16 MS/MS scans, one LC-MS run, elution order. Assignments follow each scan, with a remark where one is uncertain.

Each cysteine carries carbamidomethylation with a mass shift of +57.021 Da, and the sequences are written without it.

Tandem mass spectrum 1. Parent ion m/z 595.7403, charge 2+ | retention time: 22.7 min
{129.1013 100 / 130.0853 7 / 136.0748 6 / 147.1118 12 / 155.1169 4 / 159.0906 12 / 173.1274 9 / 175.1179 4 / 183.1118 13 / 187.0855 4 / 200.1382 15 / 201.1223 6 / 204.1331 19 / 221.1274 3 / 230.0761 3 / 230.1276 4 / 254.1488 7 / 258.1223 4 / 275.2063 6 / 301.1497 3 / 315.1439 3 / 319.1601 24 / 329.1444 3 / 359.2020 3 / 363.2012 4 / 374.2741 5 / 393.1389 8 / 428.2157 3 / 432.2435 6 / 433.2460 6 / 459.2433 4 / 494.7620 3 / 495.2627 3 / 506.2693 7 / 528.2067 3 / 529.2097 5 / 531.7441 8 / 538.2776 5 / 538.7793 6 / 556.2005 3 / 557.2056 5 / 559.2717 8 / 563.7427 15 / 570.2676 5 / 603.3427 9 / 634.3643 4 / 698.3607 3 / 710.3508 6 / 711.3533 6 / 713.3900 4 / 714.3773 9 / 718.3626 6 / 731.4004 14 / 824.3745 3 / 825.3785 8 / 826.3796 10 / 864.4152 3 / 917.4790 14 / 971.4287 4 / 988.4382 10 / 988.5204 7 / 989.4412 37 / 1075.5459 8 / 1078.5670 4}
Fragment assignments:
y(1): 175.1179
y(4): 570.2676
y(5): 698.3607
y(3)-CH4SO: 359.2020
y(4)-CH4SO: 506.2693
y(5)-CH4SO: 634.3643
y(7)-CH4SO: 864.4152
precursor-CH4SO²⁺: 563.7427
What it could be:
#1 M(ox)DDDKFTM(ox)R [strong, 90%]
Modified residues: oxidation on M1 and oxidation on M8; Share of listed intensity explained: 8%; Residues the ladder does not order: M1-D4, F6-M8
Further peaks fit a co-eluting peptide: LSAWQNDVKK, 2+, precursor 594.82. Ions: y(1) 147.1118, b(2) 201.1223, y(2) 275.2063, y(3) 374.2741, y(5) 603.3427, y(6) 731.4004, y(7) 917.4790, y(8) 988.5204, y(9) 1075.5459

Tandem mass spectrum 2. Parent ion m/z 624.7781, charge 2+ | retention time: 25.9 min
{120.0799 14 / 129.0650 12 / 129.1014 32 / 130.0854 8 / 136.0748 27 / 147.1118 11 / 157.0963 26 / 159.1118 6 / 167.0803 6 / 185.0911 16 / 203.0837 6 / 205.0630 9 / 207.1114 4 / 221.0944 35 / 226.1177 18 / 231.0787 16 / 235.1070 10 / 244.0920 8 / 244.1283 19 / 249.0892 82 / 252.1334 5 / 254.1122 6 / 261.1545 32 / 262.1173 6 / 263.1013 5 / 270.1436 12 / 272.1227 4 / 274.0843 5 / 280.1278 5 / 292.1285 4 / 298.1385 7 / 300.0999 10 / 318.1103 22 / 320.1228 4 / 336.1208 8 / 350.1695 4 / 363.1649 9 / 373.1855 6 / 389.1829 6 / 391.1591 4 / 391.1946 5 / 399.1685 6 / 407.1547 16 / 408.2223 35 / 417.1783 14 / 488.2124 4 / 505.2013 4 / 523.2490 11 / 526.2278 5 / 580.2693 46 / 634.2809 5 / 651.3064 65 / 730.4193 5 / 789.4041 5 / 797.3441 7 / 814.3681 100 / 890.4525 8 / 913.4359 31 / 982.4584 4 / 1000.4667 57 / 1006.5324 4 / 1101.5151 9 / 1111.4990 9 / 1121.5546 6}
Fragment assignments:
y(1): 147.1118
y(2): 261.1545
y(3): 408.2223
y(4): 523.2490
y(5): 580.2693
y(6): 651.3064
y(7): 814.3681
y(8): 913.4359
y(9): 1000.4667
y(10): 1101.5151
b(2): 249.0892
b(3): 336.1208
y(1)-H2O: 129.1014
y(1)-NH3: 130.0854
y(2)-NH3: 244.1283
y(3)-NH3: 391.1946
y(6)-NH3: 634.2809
y(7)-NH3: 797.3441
y(9)-H2O: 982.4584
b(2)-CH4SO: 185.0911
b(2)-H2O: 231.0787
b(3)-CH4SO: 272.1227
b(3)-H2O: 318.1103
b(4)-H2O: 417.1783
a(2): 221.0944
int AG: 129.0650
int YA-CO: 207.1114
int YA: 235.1070
int AGD: 244.0920
int FN: 262.1173
int DF: 263.1013
int YAG: 292.1285
int GDF: 320.1228
int SVY: 350.1695
int AGDF: 391.1591
int YAGD: 407.1547
imm. F: 120.0799
imm. Y: 136.0748
What it could be:
#1 M(ox)TSVYAGDFNK [very strong, 99%]
Modified residues: oxidation on M1; Share of listed intensity explained: 80%; Residues the ladder does not order: none

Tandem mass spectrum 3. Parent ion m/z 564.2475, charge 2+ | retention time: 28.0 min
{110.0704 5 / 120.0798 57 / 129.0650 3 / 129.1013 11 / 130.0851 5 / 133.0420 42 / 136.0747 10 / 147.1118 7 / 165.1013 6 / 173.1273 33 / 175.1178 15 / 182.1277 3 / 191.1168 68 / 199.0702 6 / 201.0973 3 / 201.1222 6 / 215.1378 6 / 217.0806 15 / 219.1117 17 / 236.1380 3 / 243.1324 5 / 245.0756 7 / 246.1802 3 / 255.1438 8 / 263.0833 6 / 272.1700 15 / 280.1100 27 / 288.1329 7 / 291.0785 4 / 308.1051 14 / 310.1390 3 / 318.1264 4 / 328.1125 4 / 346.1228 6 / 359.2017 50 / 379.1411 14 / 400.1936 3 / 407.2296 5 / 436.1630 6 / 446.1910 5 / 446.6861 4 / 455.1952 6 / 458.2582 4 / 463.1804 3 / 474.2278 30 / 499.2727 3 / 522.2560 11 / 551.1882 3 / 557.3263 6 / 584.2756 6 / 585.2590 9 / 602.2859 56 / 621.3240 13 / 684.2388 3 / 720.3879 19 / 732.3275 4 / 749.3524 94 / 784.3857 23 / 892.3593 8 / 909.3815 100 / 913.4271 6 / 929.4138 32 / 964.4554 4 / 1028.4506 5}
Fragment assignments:
y(1): 175.1178
y(2): 272.1700
y(3): 359.2017
y(4): 474.2278
y(5): 602.2859
y(6): 749.3524
y(7): 909.3815
y(7)²⁺: 455.1952
b(2): 219.1117
b(3): 379.1411
y(2)-NH3: 255.1438
y(5)-H2O: 584.2756
y(5)-NH3: 585.2590
y(6)-NH3: 732.3275
y(7)-NH3: 892.3593
y(7)-H2O²⁺: 446.1910
y(7)-NH3²⁺: 446.6861
a(2): 191.1168
int FC-CO: 280.1100
int FC: 308.1051
int CFQ: 436.1630
int CFQD: 551.1882
imm. F: 120.0798
imm. C(cam): 133.0420
What it could be:
#1 AFCFQDSPR [very strong, 99%]
Modified residues: only the fixed ones; Share of listed intensity explained: 68%; Residues the ladder does not order: A1-F2

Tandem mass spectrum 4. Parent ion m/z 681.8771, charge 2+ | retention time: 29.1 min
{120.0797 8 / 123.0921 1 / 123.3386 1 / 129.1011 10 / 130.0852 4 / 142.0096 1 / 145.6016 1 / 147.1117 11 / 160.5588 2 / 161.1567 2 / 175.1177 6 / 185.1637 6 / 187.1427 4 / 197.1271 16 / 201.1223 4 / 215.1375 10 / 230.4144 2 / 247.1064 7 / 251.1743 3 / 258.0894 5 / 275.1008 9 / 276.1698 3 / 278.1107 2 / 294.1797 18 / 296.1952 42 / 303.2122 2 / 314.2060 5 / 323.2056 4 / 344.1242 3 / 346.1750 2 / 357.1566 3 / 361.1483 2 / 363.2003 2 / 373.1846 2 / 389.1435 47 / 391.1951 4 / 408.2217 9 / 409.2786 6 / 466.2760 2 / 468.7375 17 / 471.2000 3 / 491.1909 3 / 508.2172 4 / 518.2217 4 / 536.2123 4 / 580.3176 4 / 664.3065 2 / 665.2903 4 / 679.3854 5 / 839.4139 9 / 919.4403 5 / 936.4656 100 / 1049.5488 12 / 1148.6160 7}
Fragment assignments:
y(1): 175.1177
y(2): 303.2122
y(3): 466.2760
y(4): 580.3176
y(5): 679.3854
y(6): 839.4139
y(7): 936.4656
y(7)²⁺: 468.7375
y(8): 1049.5488
y(9): 1148.6160
b(2): 215.1375
b(3): 314.2060
y(7)-NH3: 919.4403
b(2)-H2O: 197.1271
b(3)-H2O: 296.1952
b(4)-H2O: 409.2786
a(2): 187.1427
int TV: 201.1223
int PC: 258.0894
int NY: 278.1107
int PCV: 357.1566
int PCVN: 471.2000
What it could be:
#1 LTVIPCVNYKR [very strong, 99%]
Modified residues: only the fixed ones; Share of listed intensity explained: 59%; Residues the ladder does not order: L1-T2

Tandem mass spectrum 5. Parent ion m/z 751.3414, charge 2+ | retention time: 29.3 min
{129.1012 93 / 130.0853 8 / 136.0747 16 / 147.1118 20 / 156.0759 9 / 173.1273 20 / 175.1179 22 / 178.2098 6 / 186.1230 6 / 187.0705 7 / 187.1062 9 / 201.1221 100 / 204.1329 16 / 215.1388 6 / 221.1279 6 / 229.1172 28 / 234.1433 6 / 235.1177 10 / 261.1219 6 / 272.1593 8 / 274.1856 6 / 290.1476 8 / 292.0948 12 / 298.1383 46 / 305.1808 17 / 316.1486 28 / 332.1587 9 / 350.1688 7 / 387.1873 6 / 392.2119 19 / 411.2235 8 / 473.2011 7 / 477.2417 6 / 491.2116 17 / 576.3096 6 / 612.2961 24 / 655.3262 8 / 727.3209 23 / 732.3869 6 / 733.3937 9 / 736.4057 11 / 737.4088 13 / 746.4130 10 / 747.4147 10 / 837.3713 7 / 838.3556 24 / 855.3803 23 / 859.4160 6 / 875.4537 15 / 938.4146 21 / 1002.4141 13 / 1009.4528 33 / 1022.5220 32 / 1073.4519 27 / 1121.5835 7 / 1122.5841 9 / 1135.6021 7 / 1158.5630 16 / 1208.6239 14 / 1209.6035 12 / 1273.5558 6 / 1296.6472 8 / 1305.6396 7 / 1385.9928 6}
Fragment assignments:
y(1): 147.1118
y(2): 204.1329
y(3): 305.1808
y(4): 392.2119
y(6): 612.2961
y(7): 727.3209
y(8): 855.3803
y(9): 1002.4141
y(10): 1073.4519
y(12): 1273.5558
b(2): 229.1172
b(3): 316.1486
y(1)-H2O: 129.1012
y(1)-NH3: 130.0853
y(2)-H2O: 186.1230
y(2)-NH3: 187.1062
y(8)-H2O: 837.3713
y(8)-NH3: 838.3556
y(9)-CH4SO: 938.4146
y(10)-CH4SO: 1009.4528
b(3)-H2O: 298.1383
b(4)-H2O: 411.2235
a(2): 201.1221
int SLA: 272.1593
imm. Y: 136.0747
What it could be:
#1 DISLAM(ox)QDGYSTGK [very strong, 99%]
Modified residues: oxidation on M6; Share of listed intensity explained: 62%; Residues the ladder does not order: D1-I2, G9-Y10

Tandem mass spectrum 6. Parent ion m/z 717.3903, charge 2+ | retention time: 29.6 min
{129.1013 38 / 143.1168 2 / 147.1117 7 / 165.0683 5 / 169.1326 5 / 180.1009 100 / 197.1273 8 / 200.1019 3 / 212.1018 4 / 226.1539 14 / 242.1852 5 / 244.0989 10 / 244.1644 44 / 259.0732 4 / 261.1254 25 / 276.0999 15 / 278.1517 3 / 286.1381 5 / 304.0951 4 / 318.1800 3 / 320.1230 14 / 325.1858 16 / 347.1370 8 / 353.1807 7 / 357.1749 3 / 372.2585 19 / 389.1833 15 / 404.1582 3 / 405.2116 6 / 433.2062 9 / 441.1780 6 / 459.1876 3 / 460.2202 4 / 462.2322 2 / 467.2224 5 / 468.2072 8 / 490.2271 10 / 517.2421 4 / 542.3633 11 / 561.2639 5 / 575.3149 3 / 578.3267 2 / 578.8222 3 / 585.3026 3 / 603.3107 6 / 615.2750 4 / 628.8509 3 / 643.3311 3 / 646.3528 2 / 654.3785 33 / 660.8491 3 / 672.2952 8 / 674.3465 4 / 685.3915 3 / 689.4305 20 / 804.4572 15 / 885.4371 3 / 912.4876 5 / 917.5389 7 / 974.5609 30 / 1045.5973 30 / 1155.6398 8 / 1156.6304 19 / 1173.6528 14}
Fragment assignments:
y(1): 147.1117
y(2): 244.1644
y(3): 372.2585
y(5): 542.3633
y(6): 689.4305
y(7): 804.4572
y(8): 917.5389
y(9): 974.5609
y(10): 1045.5973
y(11): 1173.6528
y(12)²⁺: 660.8491
b(2): 261.1254
b(3): 389.1833
b(4): 460.2202
b(5): 517.2421
y(1)-H2O: 129.1013
y(2)-H2O: 226.1539
y(11)-H2O: 1155.6398
y(11)-NH3: 1156.6304
y(11)-H2O²⁺: 578.3267
y(11)-NH3²⁺: 578.8222
y(12)-CH4SO²⁺: 628.8509
b(2)-CH4SO: 197.1273
b(3)-CH4SO: 325.1858
b(9)-CH4SO: 885.4371
precursor-CH4SO²⁺: 685.3915
int QA: 200.1019
int LK: 242.1852
int M(ox)Q: 276.0999
int GID: 286.1381
int FGL: 318.1800
int DFG: 320.1230
int M(ox)QA: 347.1370
int AGID: 357.1749
int M(ox)QAG: 404.1582
int GIDF: 433.2062
What it could be:
#1 IM(ox)QAGIDFGLKPK [very strong, 99%]
Modified residues: oxidation on M2; Share of listed intensity explained: 62%; Residues the ladder does not order: G9-L10

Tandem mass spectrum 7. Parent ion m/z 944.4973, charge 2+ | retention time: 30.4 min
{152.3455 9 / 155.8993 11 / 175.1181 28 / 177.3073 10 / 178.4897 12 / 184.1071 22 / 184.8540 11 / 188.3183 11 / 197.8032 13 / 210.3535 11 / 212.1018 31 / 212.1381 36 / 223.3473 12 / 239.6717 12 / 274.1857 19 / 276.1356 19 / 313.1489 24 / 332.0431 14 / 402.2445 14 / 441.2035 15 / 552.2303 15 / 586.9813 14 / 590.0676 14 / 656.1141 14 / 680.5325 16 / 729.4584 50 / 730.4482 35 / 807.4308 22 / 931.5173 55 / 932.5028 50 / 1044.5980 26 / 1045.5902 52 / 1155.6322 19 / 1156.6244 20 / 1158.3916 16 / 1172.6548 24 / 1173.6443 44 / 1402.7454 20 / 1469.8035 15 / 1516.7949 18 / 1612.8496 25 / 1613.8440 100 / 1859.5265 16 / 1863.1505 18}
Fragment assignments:
y(1): 175.1181
y(2): 274.1857
y(3): 402.2445
y(6): 729.4584
y(8): 931.5173
y(9): 1044.5980
y(10): 1172.6548
y(14): 1612.8496
b(2): 276.1356
y(10)-NH3: 1155.6322
b(2)-CH4SO: 212.1381
int PNT: 313.1489
int PNTQ: 441.2035
What it could be:
#1 M(ox)KPNTQQLSDLTIQVR [very strong, 99%]
Modified residues: oxidation on M1; Share of listed intensity explained: 34%; Residues the ladder does not order: M1-K2, P3-Q6, S9-D10, L11-I13

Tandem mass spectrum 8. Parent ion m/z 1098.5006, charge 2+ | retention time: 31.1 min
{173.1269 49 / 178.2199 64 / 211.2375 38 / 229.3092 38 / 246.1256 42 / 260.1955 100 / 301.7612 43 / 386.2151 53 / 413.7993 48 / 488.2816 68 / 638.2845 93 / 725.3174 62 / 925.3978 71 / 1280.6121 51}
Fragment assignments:
y(2): 260.1955
b(6): 638.2845
b(7): 725.3174
b(9): 925.3978
a(2): 173.1269
What it could be:
#1 SLDNAHSAEADTM(ox)ATYEILK [weak, 60%]
#2 anything else [weak, 40%]

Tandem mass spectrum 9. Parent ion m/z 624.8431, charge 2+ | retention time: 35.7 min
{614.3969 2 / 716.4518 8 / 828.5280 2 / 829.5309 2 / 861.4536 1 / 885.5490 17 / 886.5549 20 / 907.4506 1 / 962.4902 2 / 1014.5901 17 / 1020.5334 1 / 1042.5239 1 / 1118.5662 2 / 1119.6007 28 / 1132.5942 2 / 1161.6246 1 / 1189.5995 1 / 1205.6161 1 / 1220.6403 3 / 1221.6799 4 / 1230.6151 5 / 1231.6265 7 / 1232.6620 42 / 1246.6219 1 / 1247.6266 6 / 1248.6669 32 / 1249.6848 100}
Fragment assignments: -
What it could be:
#1 AM(ox)EGITIASLVK [weak, 60%]
#2 anything else [weak, 40%]

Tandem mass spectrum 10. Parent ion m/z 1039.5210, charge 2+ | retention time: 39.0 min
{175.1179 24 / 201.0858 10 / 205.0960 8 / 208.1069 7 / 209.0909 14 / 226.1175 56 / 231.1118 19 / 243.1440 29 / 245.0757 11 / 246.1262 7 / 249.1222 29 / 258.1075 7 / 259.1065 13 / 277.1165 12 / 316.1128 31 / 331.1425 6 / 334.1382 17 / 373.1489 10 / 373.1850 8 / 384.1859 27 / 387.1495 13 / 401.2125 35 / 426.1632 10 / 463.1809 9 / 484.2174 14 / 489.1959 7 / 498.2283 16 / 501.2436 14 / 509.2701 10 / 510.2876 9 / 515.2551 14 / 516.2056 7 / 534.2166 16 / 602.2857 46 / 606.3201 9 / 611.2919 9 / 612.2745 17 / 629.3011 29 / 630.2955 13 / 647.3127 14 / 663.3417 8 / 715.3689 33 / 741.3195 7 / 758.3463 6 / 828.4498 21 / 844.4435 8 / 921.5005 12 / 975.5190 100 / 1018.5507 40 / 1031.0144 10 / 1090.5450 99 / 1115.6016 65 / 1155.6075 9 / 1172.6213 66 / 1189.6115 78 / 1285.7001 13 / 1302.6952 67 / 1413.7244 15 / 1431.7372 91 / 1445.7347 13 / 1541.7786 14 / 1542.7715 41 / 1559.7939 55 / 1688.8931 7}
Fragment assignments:
y(1): 175.1179
y(3): 401.2125
y(4): 515.2551
y(5): 602.2857
y(6): 715.3689
y(7): 828.4498
y(8): 975.5190
y(9): 1090.5450
y(10): 1189.6115
y(11): 1302.6952
y(12): 1431.7372
y(13): 1559.7939
y(14)²⁺: 844.4435
b(2): 277.1165
b(5): 647.3127
y(3)-NH3: 384.1859
y(4)-NH3: 498.2283
y(12)-H2O: 1413.7244
y(13)-H2O: 1541.7786
y(13)-NH3: 1542.7715
b(2)-H2O: 259.1065
b(3)-H2O: 373.1489
b(4)-H2O: 501.2436
b(5)-H2O: 629.3011
b(6)-H2O: 758.3463
a(2): 249.1222
precursor-NH3²⁺: 1031.0144
int NK: 243.1440
int QE: 258.1075
What it could be:
#1 EFNKQELVDFIISNPER [very strong, 99%]
Modified residues: none; Share of listed intensity explained: 63%; Residues the ladder does not order: E1-F2, P15-E16
Further peaks fit a co-eluting peptide: FADEAVCIGPPPSNLSYLK, 2+, precursor 1039.51. Ions: b(3) 334.1382, b(4) 463.1809, y(4) 510.2876, b(5) 534.2166, y(8) 921.5005, y(9) 1018.5507, y(10) 1115.6016, y(11) 1172.6213, y(12) 1285.7001, y(13) 1445.7347

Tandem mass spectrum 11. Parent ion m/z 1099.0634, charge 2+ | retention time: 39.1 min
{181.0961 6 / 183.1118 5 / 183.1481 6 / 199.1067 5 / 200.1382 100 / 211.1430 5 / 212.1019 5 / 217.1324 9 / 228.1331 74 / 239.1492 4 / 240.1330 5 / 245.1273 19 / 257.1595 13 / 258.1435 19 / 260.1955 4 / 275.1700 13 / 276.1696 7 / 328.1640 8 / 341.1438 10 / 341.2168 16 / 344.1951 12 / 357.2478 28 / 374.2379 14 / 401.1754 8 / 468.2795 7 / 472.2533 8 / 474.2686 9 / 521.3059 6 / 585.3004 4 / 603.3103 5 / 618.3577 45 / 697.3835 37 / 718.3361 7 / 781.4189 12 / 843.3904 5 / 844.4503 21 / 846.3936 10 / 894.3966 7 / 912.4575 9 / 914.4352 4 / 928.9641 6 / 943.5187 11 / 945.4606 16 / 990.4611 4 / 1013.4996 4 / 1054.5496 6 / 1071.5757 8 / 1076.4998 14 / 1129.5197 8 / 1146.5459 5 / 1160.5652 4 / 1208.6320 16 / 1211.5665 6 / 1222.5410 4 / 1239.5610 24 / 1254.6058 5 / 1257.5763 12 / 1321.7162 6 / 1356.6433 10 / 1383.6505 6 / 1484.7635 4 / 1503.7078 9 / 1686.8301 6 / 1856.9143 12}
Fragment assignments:
y(2): 275.1700
y(3): 374.2379
y(4): 521.3059
y(5): 618.3577
y(6): 781.4189
y(7): 912.4575
y(10): 1254.6058
y(11): 1383.6505
y(15): 1856.9143
y(15)²⁺: 928.9641
b(2): 228.1331
b(3): 341.2168
b(8): 943.5187
y(2)-H2O: 257.1595
y(2)-NH3: 258.1435
a(2): 200.1382
int PT-H2O: 181.0961
int IP-CO: 183.1481
int PT: 199.1067
int IP: 211.1430
int PF-CO: 217.1324
int PF: 245.1273
int FK: 276.1696
int PFV: 344.1951
int PFVQ: 472.2533
int PTFK: 474.2686
int PTFKE: 603.3103
int PTFKED: 718.3361
What it could be:
#1 NIIPTFKEDQVMYPFVQK [very strong, 98%]
Modified residues: none; Share of listed intensity explained: 58%; Residues the ladder does not order: N1-I2, P4-K7, D9-V11, Q17-K18

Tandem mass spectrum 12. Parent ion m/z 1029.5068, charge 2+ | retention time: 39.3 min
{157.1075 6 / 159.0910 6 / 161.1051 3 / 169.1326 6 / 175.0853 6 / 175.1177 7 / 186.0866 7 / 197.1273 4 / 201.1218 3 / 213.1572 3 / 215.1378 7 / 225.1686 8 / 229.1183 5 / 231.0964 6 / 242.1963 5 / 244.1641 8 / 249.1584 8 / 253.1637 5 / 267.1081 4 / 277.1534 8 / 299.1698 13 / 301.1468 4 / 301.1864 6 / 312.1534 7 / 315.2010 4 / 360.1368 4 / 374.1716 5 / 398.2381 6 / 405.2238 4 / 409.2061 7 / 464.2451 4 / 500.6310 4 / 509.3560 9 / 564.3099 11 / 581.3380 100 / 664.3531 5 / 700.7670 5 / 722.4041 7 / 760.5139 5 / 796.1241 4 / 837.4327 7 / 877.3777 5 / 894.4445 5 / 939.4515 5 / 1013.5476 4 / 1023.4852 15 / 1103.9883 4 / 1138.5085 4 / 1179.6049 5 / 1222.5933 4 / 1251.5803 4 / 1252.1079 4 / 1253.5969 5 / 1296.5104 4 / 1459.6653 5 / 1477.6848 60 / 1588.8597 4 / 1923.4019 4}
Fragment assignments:
y(1): 175.1177
y(5): 664.3531
y(7): 894.4445
y(8): 1023.4852
y(9): 1138.5085
y(10): 1251.5803
y(12): 1477.6848
b(5): 581.3380
y(1)-H2O: 157.1075
y(12)-H2O: 1459.6653
b(2)-NH3: 253.1637
b(5)-NH3: 564.3099
a(2): 242.1963
int PV-CO: 169.1326
int PV: 197.1273
int ID-CO: 201.1218
int ID: 229.1183
int ET: 231.0964
int PVD: 312.1534
int ETE: 360.1368
int PVDP: 409.2061
imm. W: 159.0910
What it could be:
#1 RLPVDPEIDETEVFWGR [strong, 90%]
Modified residues: none; Share of listed intensity explained: 59%; Residues the ladder does not order: R1-D5, P6-E7, T11-E12, V13-G16
Further peaks fit a co-eluting peptide: DKGLNTVVEYGEAAFYGPK, 2+, precursor 1029.51. Ions: y(2) 244.1641, b(3) 301.1468, y(3) 301.1864, y(4) 464.2451, y(9) 939.4515

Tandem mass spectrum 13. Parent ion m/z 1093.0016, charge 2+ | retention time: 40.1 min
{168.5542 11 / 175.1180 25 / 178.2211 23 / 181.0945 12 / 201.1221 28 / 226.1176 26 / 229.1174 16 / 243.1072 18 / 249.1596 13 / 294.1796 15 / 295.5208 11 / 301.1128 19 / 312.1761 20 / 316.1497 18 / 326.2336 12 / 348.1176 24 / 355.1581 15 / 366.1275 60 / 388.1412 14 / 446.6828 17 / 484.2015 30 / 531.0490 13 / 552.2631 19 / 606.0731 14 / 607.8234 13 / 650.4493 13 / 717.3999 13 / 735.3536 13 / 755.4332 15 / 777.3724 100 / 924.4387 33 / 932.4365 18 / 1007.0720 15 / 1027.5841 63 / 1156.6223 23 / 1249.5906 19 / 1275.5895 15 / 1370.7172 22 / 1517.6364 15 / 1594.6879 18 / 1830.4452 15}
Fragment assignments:
y(2): 294.1796
y(4): 552.2631
y(6): 777.3724
y(7): 924.4387
b(3): 366.1275
b(3)-H2O: 348.1176
int SDL: 316.1497
int PQE: 355.1581
int PQEE: 484.2015
What it could be:
#1 YSDLINQTYYFPQEEFK [strong, 90%]
Modified residues: none; Share of listed intensity explained: 35%; Residues the ladder does not order: Y1-D3, L4-Y10, P12-Q13, F16-K17

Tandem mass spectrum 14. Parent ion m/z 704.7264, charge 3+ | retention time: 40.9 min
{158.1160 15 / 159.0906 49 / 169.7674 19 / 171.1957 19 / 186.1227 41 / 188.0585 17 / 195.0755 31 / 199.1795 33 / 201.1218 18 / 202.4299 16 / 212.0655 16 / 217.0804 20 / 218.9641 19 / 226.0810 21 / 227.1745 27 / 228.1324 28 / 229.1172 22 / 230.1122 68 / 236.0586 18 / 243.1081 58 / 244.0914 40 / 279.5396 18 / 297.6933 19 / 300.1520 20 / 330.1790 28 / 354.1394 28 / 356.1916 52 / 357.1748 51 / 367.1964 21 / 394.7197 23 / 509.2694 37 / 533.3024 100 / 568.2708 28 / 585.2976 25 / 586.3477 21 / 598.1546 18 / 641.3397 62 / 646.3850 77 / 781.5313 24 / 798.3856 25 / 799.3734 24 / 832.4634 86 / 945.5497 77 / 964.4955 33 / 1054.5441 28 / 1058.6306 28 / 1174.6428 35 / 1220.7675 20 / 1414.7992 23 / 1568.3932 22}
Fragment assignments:
y(5): 533.3024
y(6): 646.3850
y(7): 832.4634
y(8): 945.5497
y(9): 1058.6306
y(12): 1414.7992
b(2): 230.1122
b(5): 585.2976
b(9): 1054.5441
b(5)-NH3: 568.2708
int NQL: 356.1916
int LNE: 357.1748
imm. W: 159.0906
What it could be:
#1 TQNQLILNELLWLGNSKK [strong, 90%]
Modified residues: none; Share of listed intensity explained: 42%; Residues the ladder does not order: T1-Q2, N3-L5, L7-E9, G14-K18

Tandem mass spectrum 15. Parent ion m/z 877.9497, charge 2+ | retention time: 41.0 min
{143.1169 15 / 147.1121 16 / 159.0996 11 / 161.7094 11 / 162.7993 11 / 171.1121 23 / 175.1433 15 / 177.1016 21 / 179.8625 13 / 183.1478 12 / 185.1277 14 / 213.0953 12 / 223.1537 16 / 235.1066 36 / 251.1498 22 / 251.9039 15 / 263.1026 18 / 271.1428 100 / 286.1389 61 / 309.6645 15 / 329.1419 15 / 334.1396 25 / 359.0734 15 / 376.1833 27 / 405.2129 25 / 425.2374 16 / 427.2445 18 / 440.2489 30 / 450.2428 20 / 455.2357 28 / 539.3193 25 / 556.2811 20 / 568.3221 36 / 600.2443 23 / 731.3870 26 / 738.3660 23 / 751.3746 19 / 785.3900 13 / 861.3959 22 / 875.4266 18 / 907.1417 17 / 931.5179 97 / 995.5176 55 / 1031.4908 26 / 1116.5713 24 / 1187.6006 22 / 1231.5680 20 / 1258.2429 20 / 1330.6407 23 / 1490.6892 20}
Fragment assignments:
y(1): 147.1121
y(4): 556.2811
y(6): 785.3900
y(8): 995.5176
b(2): 171.1121
b(3): 286.1389
y(8)-CH4SO: 931.5179
a(2): 143.1169
What it could be:
#1 VADFIDVPLTQVM(ox)YK [strong, 90%]
Modified residues: oxidation on M13; Share of listed intensity explained: 25%; Residues the ladder does not order: V1-A2, F4-V7, P8-L9, T10-Q11, V12-Y14

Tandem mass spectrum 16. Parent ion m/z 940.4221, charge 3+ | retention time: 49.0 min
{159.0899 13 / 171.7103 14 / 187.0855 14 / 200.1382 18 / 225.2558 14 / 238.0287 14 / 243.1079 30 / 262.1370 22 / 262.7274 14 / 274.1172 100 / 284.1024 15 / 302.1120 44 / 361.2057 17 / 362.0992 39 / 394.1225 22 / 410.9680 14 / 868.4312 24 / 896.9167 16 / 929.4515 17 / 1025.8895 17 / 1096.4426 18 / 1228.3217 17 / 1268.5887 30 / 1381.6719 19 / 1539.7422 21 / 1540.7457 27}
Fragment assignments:
y(2): 262.1370
y(3): 361.2057
y(7): 868.4312
y(11): 1268.5887
y(12): 1381.6719
y(14): 1539.7422
b(2): 302.1120
b(2)-H2O: 284.1024
a(2): 274.1172
int AK: 200.1382
int GGQ: 243.1079
int MDD: 362.0992
int DDY: 394.1225
imm. W: 159.0899
y(14)+i: 1540.7457
What it could be:
#1 DWGGQVMDDYLSAIDDVAKESYVDK [strong, 90%]
Modified residues: none; Share of listed intensity explained: 72%; Residues the ladder does not order: D1-W2, G3-L11, S12-A13, D15-A18, K19-Y22, D24-K25

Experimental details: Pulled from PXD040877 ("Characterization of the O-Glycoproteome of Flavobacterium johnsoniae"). Species of origin: Flavobacterium johnsoniae UW101. Experimental condition: strain: UW101; material: soluble fraction; extract: SDS-PAGE gel bands, trypsin digest. Protease: trypsin. The mass spectrometer was Orbitrap Fusion Lumos.